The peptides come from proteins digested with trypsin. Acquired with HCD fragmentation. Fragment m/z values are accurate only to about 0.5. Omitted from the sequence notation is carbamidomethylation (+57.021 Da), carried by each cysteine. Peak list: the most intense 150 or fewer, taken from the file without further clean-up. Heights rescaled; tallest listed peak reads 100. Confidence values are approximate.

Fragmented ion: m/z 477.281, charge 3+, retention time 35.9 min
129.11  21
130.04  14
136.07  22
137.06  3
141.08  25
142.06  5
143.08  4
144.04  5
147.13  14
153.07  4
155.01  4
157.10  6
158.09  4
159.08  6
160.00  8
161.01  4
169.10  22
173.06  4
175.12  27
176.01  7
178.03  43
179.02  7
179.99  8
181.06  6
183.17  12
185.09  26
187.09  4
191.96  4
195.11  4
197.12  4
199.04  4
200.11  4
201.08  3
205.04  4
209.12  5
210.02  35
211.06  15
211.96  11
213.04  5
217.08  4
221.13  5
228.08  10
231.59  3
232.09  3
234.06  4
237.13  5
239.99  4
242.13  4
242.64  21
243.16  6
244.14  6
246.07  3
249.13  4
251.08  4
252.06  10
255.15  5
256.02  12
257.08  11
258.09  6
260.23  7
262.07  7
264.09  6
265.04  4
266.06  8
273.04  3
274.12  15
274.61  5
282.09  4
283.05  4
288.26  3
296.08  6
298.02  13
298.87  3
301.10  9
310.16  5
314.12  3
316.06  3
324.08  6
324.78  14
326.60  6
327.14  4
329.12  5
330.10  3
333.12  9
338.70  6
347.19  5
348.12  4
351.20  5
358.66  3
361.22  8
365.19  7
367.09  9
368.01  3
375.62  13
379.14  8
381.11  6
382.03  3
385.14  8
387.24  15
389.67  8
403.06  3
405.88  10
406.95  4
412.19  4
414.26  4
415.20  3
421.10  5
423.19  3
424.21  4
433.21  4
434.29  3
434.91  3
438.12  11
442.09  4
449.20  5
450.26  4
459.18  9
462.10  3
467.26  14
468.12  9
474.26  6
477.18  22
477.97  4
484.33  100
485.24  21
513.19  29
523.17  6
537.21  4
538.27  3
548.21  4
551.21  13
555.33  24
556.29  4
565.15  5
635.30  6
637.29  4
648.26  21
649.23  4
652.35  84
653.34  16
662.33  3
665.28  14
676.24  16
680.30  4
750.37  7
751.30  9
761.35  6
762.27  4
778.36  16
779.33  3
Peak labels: y1 +R = 175.12, y2 +V = 274.12, y3 +I = 387.24, y4 +P = 484.33, y4++ = 242.64, y5 +A = 555.33, y6 +P = 652.35, b2 +KV = 228.08, b3 +H = 365.19, b3++ = 183.17, b6 +NEG = 665.28, b6++ = 333.12, b7 +L = 778.36, b7++ = 389.67, b8++ +P = 438.12, b2-H2O = 210.02, y4-NH3 or y9-H2O++ = 467.26, y4 iso1 = 485.24, y5 iso1 = 556.29, y6 iso1 = 653.34, b7 iso1 = 779.33
Possible identities:
- KVHNEGLPAPIVR (99%)
Modifications: none
Elemental formula: C64H108N20O17
Theoretical neutral mass: 1428.8201 Da
Intensity explained: 34%
Cleavages seen: 9 of 12
Precursor neutral mass: 1428.821 Da